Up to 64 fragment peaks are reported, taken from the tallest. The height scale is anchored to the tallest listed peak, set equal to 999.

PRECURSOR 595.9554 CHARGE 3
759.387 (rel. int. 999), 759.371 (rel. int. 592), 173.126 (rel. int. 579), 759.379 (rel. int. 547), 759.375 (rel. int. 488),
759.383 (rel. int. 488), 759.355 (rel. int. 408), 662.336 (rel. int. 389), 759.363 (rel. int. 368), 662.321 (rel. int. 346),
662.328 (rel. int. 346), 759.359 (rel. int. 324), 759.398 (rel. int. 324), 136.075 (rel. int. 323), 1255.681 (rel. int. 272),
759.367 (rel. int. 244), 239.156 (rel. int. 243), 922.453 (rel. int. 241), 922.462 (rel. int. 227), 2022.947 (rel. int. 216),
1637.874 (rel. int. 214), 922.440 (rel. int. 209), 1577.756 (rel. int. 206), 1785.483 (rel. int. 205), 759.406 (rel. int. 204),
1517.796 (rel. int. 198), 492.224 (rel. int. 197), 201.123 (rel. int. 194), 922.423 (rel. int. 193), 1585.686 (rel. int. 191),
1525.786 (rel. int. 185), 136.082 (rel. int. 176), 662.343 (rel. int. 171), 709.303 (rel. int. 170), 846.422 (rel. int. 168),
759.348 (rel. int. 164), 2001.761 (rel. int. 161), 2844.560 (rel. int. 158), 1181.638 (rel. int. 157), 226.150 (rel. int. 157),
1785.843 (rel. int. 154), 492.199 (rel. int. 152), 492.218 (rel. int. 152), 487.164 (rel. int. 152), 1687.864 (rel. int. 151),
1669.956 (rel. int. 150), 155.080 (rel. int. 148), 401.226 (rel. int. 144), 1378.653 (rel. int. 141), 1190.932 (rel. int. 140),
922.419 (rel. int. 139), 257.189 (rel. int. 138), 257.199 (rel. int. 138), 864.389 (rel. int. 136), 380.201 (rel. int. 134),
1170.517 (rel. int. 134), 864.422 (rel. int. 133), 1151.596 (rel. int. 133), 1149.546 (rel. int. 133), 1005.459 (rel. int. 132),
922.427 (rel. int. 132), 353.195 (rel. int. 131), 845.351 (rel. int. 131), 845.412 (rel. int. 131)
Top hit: TVLSGGTTM[+15.9949]YPGIADRM
ID confidence: strong, 90%
Modifications: oxidation on M9
Explained intensity: 23%
Annotation:
759.387 (rel. int. 999) unknown, 759.371 (rel. int. 592) unknown, 173.126 (rel. int. 579) a2, 759.379 (rel. int. 547) unknown, 759.375 (rel. int. 488) unknown,
759.383 (rel. int. 488) y7, 759.355 (rel. int. 408) unknown, 662.336 (rel. int. 389) unknown, 759.363 (rel. int. 368) unknown, 662.321 (rel. int. 346) unknown,
662.328 (rel. int. 346) y6, 759.359 (rel. int. 324) unknown, 759.398 (rel. int. 324) unknown, 136.075 (rel. int. 323) immonium Y, 1255.681 (rel. int. 272) unknown,
759.367 (rel. int. 244) unknown, 239.156 (rel. int. 243) unknown, 922.453 (rel. int. 241) unknown, 922.462 (rel. int. 227) unknown, 2022.947 (rel. int. 216) unknown,
1637.874 (rel. int. 214) unknown, 922.440 (rel. int. 209) y8, 1577.756 (rel. int. 206) unknown, 1785.483 (rel. int. 205) unknown, 759.406 (rel. int. 204) unknown,
1517.796 (rel. int. 198) unknown, 492.224 (rel. int. 197) y4, 201.123 (rel. int. 194) b2, 922.423 (rel. int. 193) unknown, 1585.686 (rel. int. 191) y15,
1525.786 (rel. int. 185) unknown, 136.082 (rel. int. 176) unknown, 662.343 (rel. int. 171) unknown, 709.303 (rel. int. 170) unknown, 846.422 (rel. int. 168) b9-H2O,
759.348 (rel. int. 164) unknown, 2001.761 (rel. int. 161) unknown, 2844.560 (rel. int. 158) unknown, 1181.638 (rel. int. 157) unknown, 226.150 (rel. int. 157) unknown,
1785.843 (rel. int. 154) prec, 492.199 (rel. int. 152) unknown, 492.218 (rel. int. 152) unknown, 487.164 (rel. int. 152) unknown, 1687.864 (rel. int. 151) unknown,
1669.956 (rel. int. 150) unknown, 155.080 (rel. int. 148) unknown, 401.226 (rel. int. 144) b4, 1378.653 (rel. int. 141) unknown, 1190.932 (rel. int. 140) unknown,
922.419 (rel. int. 139) unknown, 257.189 (rel. int. 138) unknown, 257.199 (rel. int. 138) unknown, 864.389 (rel. int. 136) unknown, 380.201 (rel. int. 134) y7(2+),
1170.517 (rel. int. 134) y10, 864.422 (rel. int. 133) b9, 1151.596 (rel. int. 133) unknown, 1149.546 (rel. int. 133) unknown, 1005.459 (rel. int. 132) unknown,
922.427 (rel. int. 132) unknown, 353.195 (rel. int. 131) unknown, 845.351 (rel. int. 131) unknown, 845.412 (rel. int. 131) unknown

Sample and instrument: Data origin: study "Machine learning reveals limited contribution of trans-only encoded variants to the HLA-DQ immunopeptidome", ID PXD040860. Material from Homo sapiens was analysed. Recorded for this sample: run type: fraction series; strain: IHW09013; material: HLA-homozygous B lymphoblastoid cells; medium: RPMI with 15% fetal bovine serum and sodium pyruvate; extract: HLA-DQ-bound peptides (SPVL3 antibody affinity eluate); fraction: RP-HPLC fraction 22. The peptides were analyzed without enzymatic digestion. Source instrument: TripleTOF 5600.